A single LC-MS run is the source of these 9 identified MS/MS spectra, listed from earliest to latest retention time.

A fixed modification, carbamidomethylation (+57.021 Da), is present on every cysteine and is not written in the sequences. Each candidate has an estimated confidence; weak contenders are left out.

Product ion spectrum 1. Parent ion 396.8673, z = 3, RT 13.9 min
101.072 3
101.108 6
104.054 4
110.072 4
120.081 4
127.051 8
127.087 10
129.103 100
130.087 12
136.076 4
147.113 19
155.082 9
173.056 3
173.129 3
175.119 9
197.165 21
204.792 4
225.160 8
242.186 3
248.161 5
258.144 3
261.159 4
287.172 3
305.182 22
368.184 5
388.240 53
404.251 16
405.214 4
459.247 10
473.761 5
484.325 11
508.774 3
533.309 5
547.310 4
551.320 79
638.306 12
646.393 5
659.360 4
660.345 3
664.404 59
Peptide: GDDDSSKPIVR
Confidence in the match: fairly high
Modified residues: none
Mass error: +1.5 ppm
From protein: GPALPP motifs-containing protein 1 (GPALPP1, Q8IXQ4)
Protein positions: 178-188
Identified fragments: 101.11 imm K; 173.06 b2; 175.12 y1; 484.33 y4; 508.77 y9 2+
Probable co-eluting peptide: KIFVGTK (2+, m/z 396.75): 147.11 y1; 242.19 b2; 248.16 y2; 305.18 y3; 404.25 y4; 551.32 y5; 646.39 b6; 664.40 y6

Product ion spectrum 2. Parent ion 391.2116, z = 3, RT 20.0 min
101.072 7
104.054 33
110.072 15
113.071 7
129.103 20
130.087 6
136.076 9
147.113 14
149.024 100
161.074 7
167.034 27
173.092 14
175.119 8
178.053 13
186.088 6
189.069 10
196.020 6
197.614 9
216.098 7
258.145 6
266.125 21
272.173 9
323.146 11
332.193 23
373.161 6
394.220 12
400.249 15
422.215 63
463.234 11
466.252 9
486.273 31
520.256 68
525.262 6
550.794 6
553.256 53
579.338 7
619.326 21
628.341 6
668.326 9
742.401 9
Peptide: ITSQYLGHPR
Confidence in the match: fairly high
Not ruled out: AEGDVAALNRR - very low
More than one sequence is compatible with the scan.
Modified residues: none
Mass error: -1.4 ppm
From protein: AMP deaminase 3 (AMPD3, Q01432)
Protein positions: 176-185
Identified fragments, assuming the first: 101.07 imm Q; 110.07 imm H; 136.08 imm Y; 175.12 y1; 272.17 y2; 466.25 y4; 579.34 y5; 742.40 y6

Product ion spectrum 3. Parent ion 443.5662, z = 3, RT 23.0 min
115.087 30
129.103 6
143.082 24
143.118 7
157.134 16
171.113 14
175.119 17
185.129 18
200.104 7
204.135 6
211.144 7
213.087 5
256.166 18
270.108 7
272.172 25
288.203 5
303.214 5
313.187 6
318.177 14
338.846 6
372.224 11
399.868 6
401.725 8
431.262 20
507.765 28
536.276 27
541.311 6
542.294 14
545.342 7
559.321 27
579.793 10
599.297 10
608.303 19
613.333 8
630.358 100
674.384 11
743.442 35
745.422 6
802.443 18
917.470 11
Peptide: LGSGPDGAEEIKR
Confidence in the match: high
Modified residues: none
Mass error: +2.7 ppm
From protein: Ribosomal protein S6 kinase alpha-1 (RPS6KA1, Q15418)
Protein positions: 305-317
Identified fragments: 143.12 a2; 171.11 b2; 175.12 y1; 270.11 int. GPD; 303.21 y2; 401.73 y7 2+; 507.77 y9 2+; 536.28 y10 2+; 545.34 y4; 579.79 y11 2+; 599.30 y12-H2O 2+; 608.30 y12 2+; 674.38 y5; 745.42 y6; 802.44 y7; 917.47 y8
Probable co-eluting peptide: AAIAQLNGK (2+, m/z 443.26): 143.08 b2; 204.14 y2; 256.17 b3; 318.18 y3; 431.26 y4; 559.32 y5; 630.36 y6; 743.44 y7

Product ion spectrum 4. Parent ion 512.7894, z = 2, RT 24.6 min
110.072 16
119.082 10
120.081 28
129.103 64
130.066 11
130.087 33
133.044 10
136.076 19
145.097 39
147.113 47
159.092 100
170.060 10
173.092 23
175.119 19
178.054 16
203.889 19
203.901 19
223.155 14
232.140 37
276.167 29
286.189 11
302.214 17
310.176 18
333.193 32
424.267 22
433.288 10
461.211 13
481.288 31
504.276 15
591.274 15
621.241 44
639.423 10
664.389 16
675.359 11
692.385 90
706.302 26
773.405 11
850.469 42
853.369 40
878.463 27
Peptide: RGPLGPNWK
Confidence in the match: high
Modified residues: none
Mass error: +2.8 ppm
Identified fragments: 129.10 y1-H2O; 130.09 y1-NH3; 147.11 y1; 159.09 imm W; 232.14 b5-H2O 2+; 333.19 y2; 424.27 b4; 481.29 b5; 504.28 p-NH3 2+; 664.39 a7; 675.36 b7-NH3; 692.39 b7; 850.47 a8; 878.46 b8

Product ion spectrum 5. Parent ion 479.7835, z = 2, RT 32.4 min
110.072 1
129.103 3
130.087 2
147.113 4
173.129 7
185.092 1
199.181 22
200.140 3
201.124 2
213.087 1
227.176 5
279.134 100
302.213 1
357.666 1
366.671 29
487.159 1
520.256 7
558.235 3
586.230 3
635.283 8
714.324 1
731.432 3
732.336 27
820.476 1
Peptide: NLDKDILK
Confidence in the match: fairly high
Modified residues: none
Mass error: +3.1 ppm
Identified fragments: 129.10 y1-H2O; 130.09 y1-NH3; 147.11 y1; 200.14 a2; 731.43 y6

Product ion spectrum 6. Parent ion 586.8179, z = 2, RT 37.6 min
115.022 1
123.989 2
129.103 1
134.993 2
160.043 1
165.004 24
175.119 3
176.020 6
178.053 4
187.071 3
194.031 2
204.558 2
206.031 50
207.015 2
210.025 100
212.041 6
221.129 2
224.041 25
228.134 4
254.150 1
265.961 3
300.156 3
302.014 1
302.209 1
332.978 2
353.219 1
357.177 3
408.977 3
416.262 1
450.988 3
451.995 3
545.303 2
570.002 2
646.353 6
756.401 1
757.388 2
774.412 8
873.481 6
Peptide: EGIVQTEQIR
Confidence in the match: fairly high
Modified residues: none
Mass error: +1.3 ppm
From protein: Parafibromin (CDC73, Q6P1J9)
Protein positions: 162-171
Identified fragments: 175.12 y1; 187.07 b2; 300.16 b3; 416.26 y3; 545.30 y4; 646.35 y5; 756.40 y6-H2O; 757.39 y6-NH3; 774.41 y6; 873.48 y7

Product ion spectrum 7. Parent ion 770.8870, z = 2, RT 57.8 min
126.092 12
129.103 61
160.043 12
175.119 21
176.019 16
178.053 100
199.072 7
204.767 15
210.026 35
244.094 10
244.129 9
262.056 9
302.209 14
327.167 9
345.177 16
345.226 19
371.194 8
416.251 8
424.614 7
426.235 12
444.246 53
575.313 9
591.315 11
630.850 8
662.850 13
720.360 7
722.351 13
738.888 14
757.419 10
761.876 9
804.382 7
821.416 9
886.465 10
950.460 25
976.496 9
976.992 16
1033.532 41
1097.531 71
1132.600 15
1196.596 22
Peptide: TDKVFEVM(+15.99)LATDR
Confidence in the match: high
Modified residues: oxidation on M8
Mass error: -0.5 ppm
From protein: Protein-L-isoaspartate(D-aspartate) O-methyltransferase (PCMT1, P22061)
Protein positions: 25-37
Identified fragments: 175.12 y1; 199.07 b2-H2O; 244.13 int. DK; 327.17 b3-H2O; 345.18 b3; 416.25 a4; 426.24 b4-H2O; 444.25 b4; 575.31 y5; 591.32 b5; 630.85 y11-CH4SO 2+; 662.85 y11 2+; 720.36 b6; 722.35 y6; 738.89 p-CH4SO 2+; 757.42 y7-CH4SO; 761.88 p-H2O 2+; 821.42 y7; 886.47 y8-CH4SO; 950.46 y8; 1033.53 y9-CH4SO; 1097.53 y9; 1132.60 y10-CH4SO; 1196.60 y10

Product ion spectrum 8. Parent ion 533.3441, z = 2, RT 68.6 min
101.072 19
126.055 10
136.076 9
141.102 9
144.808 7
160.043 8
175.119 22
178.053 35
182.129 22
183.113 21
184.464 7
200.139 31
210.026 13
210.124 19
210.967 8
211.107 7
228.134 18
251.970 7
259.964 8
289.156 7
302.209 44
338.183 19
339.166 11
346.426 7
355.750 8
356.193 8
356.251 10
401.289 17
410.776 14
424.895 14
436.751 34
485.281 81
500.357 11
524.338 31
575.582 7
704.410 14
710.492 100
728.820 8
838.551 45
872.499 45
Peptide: QVQPLVLLR
Confidence in the match: high
Modified residues: none
Mass error: +2.8 ppm
From protein: Paired amphipathic helix protein Sin3b (SIN3B, O75182)
Protein positions: 1086-1094
Identified fragments: 101.07 a1; 175.12 y1; 200.14 a2; 210.12 b2-H2O; 211.11 b2-NH3; 228.13 b2; 338.18 b3-H2O; 339.17 b3-NH3; 355.75 y6 2+; 356.19 b3; 401.29 y3; 500.36 y4; 524.34 p-H2O 2+; 710.49 y6; 838.55 y7

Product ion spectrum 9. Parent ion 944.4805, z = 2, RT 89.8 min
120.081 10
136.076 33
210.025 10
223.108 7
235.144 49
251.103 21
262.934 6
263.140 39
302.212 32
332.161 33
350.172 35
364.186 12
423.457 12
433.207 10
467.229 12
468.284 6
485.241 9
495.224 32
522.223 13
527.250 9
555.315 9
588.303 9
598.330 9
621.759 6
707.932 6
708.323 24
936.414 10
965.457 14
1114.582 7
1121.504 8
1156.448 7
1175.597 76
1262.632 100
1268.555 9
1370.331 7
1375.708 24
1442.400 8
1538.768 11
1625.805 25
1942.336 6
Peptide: YVSYISPLSAVSVMEDK
Confidence in the match: fairly high
Modified residues: none
Mass error: +6.8 ppm
From protein: Probable JmjC domain-containing histone demethylation protein 2C (JMJD1C, Q15652)
Protein positions: 596-612
Identified fragments: 136.08 imm Y; 223.11 int. SY-CO; 235.14 a2; 251.10 int. SY; 263.14 b2; 332.16 b3-H2O; 350.17 b3; 364.19 int. SYI; 468.28 int. PLSAV; 495.22 b4-H2O; 522.22 y4; 555.32 int. PLSAVS; 588.30 y11 2+; 708.32 y6; 965.46 y9; 1175.60 y11; 1262.63 y12; 1375.71 y13; 1538.77 y14; 1625.81 y15

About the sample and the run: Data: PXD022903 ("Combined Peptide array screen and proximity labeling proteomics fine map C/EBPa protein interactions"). The origin of the sample is Homo sapiens. NB4 cells grown with 1 mM biotin and doxycycline for 24 h, RIPA lysis, neutravidin-agarose pulldown, LysC/trypsin digestion, C18 stage tips; Easy-nLC1200, 2 h C18 gradient, Q Exactive HF-X, DDA top20, label-free quantification. Sample conditions: strain: NB4; material: cells; genotype: BirA* ligase only (control); extract: neutravidin pulldown of biotinylated proteins; method: BioID, label-free DDA, Q Exactive HF-X. The protein sample was treated with trypsin for digestion. Ion dissociation was performed by HCD.